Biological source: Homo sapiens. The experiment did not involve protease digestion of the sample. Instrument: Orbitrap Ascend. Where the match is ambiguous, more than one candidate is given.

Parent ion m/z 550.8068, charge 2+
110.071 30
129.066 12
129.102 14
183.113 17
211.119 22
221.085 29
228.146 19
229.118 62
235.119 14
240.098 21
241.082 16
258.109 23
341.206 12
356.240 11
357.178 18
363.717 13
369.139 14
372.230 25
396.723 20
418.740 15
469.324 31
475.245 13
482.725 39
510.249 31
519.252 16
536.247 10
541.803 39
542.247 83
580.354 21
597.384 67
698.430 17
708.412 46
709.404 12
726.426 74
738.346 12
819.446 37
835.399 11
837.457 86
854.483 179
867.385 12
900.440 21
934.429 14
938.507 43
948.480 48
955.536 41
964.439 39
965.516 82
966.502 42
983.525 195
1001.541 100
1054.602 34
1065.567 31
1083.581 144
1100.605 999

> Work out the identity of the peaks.
b2+ +AR at 228.146, b3+ +K at 356.240, b4+ +L at 469.324, b5+ +Q at 597.384, b6+ +E at 726.426, b6++ at 363.717, b7+ +Q at 854.483, b8+ +E at 983.525, y2-H2O+ at 229.118, y3-H2O+ at 357.178, b2-NH3+ at 211.119, b5-NH3+ at 580.354, b6-H2O+ at 708.412, b6-NH3+ at 709.404, b7-NH3+ at 837.457, b7-H2O++ at 418.740, b8-H2O+ at 965.516, b8-NH3+ at 966.502, a6+ at 698.430, a8+ at 955.536, p-H2O++ at 541.803, p+ at 1100.605

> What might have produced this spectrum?
ARKLQEQEV (confidence 99%)

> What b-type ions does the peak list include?
b2, b3, b4, b5, b6, b7 and b8.